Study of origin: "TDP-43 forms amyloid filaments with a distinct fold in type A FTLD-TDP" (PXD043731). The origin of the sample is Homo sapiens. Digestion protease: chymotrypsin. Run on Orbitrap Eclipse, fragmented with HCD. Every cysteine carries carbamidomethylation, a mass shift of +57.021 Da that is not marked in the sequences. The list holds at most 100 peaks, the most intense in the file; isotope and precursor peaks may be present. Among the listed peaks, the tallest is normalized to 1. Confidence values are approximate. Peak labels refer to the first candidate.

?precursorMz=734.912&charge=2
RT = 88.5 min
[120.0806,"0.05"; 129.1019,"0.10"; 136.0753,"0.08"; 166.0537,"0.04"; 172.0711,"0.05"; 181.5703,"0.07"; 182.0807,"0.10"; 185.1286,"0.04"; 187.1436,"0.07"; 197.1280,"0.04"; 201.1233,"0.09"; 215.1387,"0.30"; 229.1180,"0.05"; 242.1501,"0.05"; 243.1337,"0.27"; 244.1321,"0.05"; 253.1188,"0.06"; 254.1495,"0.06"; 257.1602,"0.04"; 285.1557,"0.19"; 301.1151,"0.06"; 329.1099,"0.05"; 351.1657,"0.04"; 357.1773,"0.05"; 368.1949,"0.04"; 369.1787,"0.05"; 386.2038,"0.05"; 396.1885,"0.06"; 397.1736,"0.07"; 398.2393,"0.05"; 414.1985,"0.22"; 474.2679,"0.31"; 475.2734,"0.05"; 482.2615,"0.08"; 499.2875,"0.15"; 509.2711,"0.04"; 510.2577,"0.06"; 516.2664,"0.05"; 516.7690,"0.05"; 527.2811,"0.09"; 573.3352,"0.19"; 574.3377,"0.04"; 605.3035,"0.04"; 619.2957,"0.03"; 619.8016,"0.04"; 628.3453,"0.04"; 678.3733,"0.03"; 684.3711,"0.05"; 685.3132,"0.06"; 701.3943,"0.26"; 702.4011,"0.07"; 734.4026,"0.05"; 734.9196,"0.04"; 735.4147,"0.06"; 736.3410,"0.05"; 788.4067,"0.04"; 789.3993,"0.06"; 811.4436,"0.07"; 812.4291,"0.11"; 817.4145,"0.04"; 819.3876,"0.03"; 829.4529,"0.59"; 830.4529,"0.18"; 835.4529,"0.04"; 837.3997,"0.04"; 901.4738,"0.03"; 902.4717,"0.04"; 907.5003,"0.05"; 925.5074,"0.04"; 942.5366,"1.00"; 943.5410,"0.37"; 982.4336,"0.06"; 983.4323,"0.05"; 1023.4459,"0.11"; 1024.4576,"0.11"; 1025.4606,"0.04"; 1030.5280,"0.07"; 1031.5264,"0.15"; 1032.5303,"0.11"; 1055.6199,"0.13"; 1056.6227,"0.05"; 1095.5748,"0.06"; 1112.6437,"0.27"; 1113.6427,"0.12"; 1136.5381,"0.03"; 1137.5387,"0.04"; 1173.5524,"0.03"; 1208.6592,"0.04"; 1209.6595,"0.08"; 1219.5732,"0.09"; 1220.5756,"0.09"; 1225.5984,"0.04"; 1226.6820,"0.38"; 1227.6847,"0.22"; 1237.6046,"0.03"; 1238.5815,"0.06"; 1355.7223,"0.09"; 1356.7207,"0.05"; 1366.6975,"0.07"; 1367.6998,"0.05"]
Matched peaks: 474.27 -> y4 | 573.34 -> y5 | 701.39 -> y6 | 829.45 -> y7 | 942.54 -> y8 | 1055.62 -> y9 | 1112.64 -> y10 | 1226.68 -> y11 | 1355.72 -> y12 | 678.37 -> y12(2+) | 243.13 -> b2 | 357.18 -> b3 | 414.20 -> b4 | 527.28 -> b5 | 684.37 -> y6-17 | 811.44 -> y7-18 | 812.43 -> y7-17 | 925.51 -> y8-17 | 1209.66 -> y11-17 | 396.19 -> b4-18 | 397.17 -> b4-17 | 509.27 -> b5-18 | 510.26 -> b5-17 | 215.14 -> a2 | 386.20 -> a4 | 499.29 -> a5 | 172.07 -> internal-NG | 242.15 -> internal-IQ | 285.16 -> internal-NGI | 301.12 -> internal-ENG | 398.24 -> internal-NGII | 475.27 -> y4 M+1 | 574.34 -> y5 M+1 | 702.40 -> y6 M+1 | 830.45 -> y7 M+1 | 943.54 -> y8 M+1 | 1056.62 -> y9 M+1 | 1113.64 -> y10 M+1 | 1227.68 -> y11 M+1 | 1356.72 -> y12 M+1
Peptide matches: {"IENGIIQQVGREL": 0.99}
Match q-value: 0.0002 | From protein: Dihydropyrimidinase-related protein 5 (DPYSL5, Q9BPU6) | Location: 30-42 | Precursor neutral mass: 1467.809 Da